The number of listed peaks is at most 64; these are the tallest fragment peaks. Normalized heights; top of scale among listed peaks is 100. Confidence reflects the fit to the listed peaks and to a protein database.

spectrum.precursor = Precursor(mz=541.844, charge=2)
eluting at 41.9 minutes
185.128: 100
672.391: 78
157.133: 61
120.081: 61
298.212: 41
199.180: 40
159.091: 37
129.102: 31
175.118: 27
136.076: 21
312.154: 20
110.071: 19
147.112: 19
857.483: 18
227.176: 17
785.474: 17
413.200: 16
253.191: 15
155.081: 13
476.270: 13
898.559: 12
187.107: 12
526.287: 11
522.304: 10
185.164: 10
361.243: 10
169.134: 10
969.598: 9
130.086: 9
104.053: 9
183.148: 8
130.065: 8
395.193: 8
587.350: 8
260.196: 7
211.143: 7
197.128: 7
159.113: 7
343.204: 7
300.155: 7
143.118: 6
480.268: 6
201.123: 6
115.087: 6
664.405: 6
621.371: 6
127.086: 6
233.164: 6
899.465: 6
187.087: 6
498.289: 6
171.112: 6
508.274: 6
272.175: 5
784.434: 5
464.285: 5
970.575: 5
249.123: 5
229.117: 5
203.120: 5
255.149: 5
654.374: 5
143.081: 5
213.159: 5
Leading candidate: IALLPVDTLK
P(correct): 0.99
Modified residues: none; Share of listed intensity explained: 47%; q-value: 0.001; Precursor neutral mass: 1081.673 Da
Peak labels:
  129.102 y1-H2O
  130.086 y1-NH3
  147.112 y1
  157.133 a2
  185.128 b2
  260.196 y2
  298.212 b3
  312.154 PVD internal
  361.243 y3
  413.200 PVDT internal
  476.270 y4
  526.287 PVDTL internal
  654.374 y6-H2O
  672.391 y6
  785.474 y7
  898.559 y8
  969.598 y9

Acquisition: Sample: Prorocentrum donghaiense. Experimental condition: material: cells (field phytoplankton); setting: coastal sea, dinoflagellate bloom area; extract: tryptic peptides, high-pH reversed-phase fraction. Proteolysis: trypsin. MS2 spectra: HCD, acquired on Q Exactive HF.